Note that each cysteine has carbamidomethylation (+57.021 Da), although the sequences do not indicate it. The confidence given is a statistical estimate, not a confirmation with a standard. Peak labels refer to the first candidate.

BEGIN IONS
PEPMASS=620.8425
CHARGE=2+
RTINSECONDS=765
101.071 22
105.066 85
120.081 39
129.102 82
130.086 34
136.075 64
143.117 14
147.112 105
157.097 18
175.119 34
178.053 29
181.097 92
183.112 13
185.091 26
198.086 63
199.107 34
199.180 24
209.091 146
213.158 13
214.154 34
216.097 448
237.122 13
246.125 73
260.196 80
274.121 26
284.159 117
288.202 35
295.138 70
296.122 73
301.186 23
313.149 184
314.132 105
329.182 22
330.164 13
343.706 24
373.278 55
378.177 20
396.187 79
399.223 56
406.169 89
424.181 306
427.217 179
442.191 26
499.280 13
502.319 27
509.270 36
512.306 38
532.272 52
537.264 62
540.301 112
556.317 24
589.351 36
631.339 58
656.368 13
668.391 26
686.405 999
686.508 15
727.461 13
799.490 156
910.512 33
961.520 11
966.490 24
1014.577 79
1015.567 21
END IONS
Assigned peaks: {"147.112": "y1", "260.196": "y2", "373.278": "y3", "502.319": "y4", "589.351": "y5", "686.405": "y6", "343.706": "y6^2", "799.490": "y7", "1014.577": "y9", "556.317": "y10^2", "314.132": "b3", "442.191": "b4", "129.102": "y1-H2O", "130.086": "y1-NH3", "668.391": "y6-H2O", "910.512": "y8-NH3", "499.280": "y9-NH3^2", "209.091": "b2-H2O", "296.122": "b3-H2O", "424.181": "b4-H2O", "537.264": "b5-H2O", "199.107": "a2", "157.097": "int PS-CO", "185.091": "int PS", "198.086": "int SQ-H2O", "216.097": "int SQ", "295.138": "int PSQ-H2O", "313.149": "int PSQ", "329.182": "int SQI", "330.164": "int SEI", "427.217": "int IPSE", "540.301": "int PSEIL", "101.071": "immonium Q"}
Best match: EPSQIPSEILK
Estimated confidence: near certain
Also possible: none
Mods: none
Molecular formula: C55H93N13O19
Calculated monoisotopic mass: 1239.6711 Da
Precursor error: -0.5 ppm
Intensity explained: 75%
Organism: Dictyostelium discoideum
Precursor neutral mass: 1239.670 Da
Order not fixed by the main ion series: none

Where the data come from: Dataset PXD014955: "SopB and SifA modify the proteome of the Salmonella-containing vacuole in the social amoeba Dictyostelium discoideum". The study's record names Dictyostelium discoideum and Salmonella enterica subsp. enterica serovar Typhimurium str. 14028S. Sample details: fraction: gel slice 2. Protein digestion was performed with trypsin. Fragment spectra were generated by HCD and measured on Q Exactive.